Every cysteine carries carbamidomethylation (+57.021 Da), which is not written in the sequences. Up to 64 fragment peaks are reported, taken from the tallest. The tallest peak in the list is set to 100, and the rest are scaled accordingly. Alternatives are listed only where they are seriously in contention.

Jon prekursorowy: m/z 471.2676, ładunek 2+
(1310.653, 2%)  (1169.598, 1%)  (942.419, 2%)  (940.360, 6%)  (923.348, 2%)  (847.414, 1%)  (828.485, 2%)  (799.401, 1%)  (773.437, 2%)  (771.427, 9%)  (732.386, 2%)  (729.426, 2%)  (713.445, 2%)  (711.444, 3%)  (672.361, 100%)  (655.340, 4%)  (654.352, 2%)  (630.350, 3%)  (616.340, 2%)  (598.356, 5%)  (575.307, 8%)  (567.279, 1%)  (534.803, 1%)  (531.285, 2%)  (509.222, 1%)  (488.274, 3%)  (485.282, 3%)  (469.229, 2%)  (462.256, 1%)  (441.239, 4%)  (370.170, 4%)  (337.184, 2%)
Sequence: GLVPSANVGK - 80%
Precursor neutral mass: 940.521 Da
Peak identities:
int. PSAN: 370.17
y5: 488.27
y6: 575.31
y7-18: 654.35
y7-17: 655.34
y7: 672.36
y8: 771.43

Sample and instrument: Sample species: Periconia digitata. Enzyme: trypsin. Measurements were performed with timsTOF Pro as the instrument.